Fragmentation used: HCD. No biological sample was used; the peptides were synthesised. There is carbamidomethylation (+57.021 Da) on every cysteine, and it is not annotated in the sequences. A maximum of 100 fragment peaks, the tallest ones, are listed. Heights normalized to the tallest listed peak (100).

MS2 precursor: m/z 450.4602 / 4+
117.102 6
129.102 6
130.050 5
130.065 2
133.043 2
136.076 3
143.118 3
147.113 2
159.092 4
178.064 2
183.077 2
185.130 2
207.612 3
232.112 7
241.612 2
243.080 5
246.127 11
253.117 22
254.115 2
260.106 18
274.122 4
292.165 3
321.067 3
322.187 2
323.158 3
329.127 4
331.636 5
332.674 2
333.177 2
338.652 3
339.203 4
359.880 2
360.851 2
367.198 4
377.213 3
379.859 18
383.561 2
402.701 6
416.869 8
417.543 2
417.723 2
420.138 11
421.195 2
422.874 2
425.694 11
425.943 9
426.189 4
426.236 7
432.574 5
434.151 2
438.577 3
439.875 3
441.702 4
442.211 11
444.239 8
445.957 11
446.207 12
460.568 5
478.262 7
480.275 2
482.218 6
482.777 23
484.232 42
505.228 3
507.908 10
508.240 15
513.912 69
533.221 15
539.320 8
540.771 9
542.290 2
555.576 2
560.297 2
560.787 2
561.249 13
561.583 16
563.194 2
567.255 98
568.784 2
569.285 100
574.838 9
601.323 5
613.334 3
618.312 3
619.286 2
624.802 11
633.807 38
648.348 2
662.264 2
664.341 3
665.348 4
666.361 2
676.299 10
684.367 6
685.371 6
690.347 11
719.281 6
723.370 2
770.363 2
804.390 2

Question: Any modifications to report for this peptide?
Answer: The answer is no.

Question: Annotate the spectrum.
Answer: 322.19 y2; 482.22 y3; 241.61 y3++; 676.30 y5; 338.65 y5++; 804.39 y6; 402.70 y6++; 484.23 y7++; 323.16 y7+++; 540.77 y8++; 360.85 y8+++; 569.29 y9++; 379.86 y9+++; 633.81 y10++; 422.87 y10+++; 690.35 y11++; 460.57 y11+++; 770.36 y12++; 513.91 y12+++; 567.26 y13+++; 425.69 y13++++; 260.11 b2; 420.14 b3; 533.22 b4; 662.26 b5; 719.28 b6; 439.88 b11+++; 624.80 y10-H2O++; 232.11 a2; 505.23 a4; 445.96 parent-H2O++++; 446.21 parent-NH3++++; 246.13 CI-CO internal; 274.12 CI internal; 292.17 YK internal; 321.07 CC internal; 434.15 CCI internal; 563.19 CCIE internal; 133.04 imm(C(cam)); 136.08 imm(Y); 425.94 y13++++ 13C

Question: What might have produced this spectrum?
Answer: {"VCCIEGIYKGHCFR": "99%"}